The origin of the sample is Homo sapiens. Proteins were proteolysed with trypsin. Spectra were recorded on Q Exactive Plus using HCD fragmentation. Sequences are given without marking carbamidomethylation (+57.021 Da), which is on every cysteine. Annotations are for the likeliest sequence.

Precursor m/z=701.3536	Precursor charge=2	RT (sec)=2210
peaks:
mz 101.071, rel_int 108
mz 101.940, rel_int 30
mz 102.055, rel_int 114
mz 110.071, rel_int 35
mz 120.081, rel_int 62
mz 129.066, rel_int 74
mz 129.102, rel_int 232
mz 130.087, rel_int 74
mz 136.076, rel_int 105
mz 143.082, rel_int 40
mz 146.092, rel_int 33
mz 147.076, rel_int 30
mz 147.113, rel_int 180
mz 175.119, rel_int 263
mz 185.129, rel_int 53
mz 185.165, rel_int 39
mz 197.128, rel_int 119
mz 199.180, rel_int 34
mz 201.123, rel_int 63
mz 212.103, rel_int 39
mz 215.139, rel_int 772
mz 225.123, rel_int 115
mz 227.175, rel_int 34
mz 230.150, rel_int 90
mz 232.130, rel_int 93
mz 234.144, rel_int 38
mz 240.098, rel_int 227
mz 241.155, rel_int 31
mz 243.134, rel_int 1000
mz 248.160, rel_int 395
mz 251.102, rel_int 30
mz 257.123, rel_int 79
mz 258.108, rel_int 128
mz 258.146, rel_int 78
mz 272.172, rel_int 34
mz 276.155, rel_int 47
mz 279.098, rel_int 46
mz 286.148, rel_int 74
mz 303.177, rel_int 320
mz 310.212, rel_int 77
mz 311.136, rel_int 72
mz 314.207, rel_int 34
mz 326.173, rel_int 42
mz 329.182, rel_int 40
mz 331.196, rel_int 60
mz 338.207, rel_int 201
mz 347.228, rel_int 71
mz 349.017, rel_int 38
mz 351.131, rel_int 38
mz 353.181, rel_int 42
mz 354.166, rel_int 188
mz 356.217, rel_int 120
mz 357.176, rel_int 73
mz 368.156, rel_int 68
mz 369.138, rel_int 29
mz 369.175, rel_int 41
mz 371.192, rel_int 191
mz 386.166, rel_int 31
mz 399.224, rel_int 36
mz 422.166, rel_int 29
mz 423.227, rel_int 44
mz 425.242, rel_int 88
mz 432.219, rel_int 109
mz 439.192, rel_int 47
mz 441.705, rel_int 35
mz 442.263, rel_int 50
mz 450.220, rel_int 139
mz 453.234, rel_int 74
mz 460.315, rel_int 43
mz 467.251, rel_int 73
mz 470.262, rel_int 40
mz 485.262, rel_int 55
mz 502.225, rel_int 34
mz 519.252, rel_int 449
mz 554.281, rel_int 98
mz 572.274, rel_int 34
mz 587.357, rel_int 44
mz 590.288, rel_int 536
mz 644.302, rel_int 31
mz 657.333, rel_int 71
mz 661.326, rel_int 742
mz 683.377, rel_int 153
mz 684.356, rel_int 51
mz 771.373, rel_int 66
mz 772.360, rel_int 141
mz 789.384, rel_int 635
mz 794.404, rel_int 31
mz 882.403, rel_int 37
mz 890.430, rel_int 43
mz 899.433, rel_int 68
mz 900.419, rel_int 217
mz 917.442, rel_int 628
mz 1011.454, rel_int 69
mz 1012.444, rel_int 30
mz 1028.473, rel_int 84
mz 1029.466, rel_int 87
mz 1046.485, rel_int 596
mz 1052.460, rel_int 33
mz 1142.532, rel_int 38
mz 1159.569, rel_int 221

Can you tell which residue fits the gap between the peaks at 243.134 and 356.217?
It works out to 113.083, which fits leucine or isoleucine (L/I) (residue mass 113.084).

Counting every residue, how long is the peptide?
The peptide has 12 residues.

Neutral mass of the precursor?
1400.693 Da, found by subtracting 1.00728 from the m/z and multiplying the difference by 2.

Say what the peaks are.
175.119 y1; 303.177 y2; 432.219 y3; 519.252 y4; 590.288 y5; 661.326 y6; 789.384 y7; 917.442 y8; 1046.485 y9; 1159.569 y10; 243.134 b2; 356.217 b3; 485.262 b4; 286.148 y2-NH3; 502.225 y4-NH3; 572.274 y5-H2O; 644.302 y6-NH3; 771.373 y7-H2O; 772.360 y7-NH3; 899.433 y8-H2O; 900.419 y8-NH3; 450.220 y8-H2O²⁺; 1028.473 y9-H2O; 1029.466 y9-NH3; 1142.532 y10-NH3; 225.123 b2-H2O; 338.207 b3-H2O; 467.251 b4-H2O; 794.404 b7-H2O; 102.055 a1; 215.139 a2; 143.082 internal AA; 199.180 internal LL-CO; 227.175 internal LL; 240.098 internal EQ-H2O; 257.123 internal QQ; 258.108 internal EQ; 353.181 internal LEQ-H2O; 368.156 internal EQQ-H2O; 371.192 internal LEQ; 386.166 internal EQQ; 101.071 imm Q

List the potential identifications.
- ELLEQQAASEQR, probability 99%

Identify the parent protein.
Pleckstrin homology-like domain family B member 3 (PHLDB3, Q6NSJ2), residues 160 to 171.

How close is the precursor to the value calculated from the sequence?
The theoretical m/z is 701.3521, which gives an error of +2.2 ppm.

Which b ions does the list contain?
b2, b3 and b4.

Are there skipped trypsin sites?
Zero missed sites.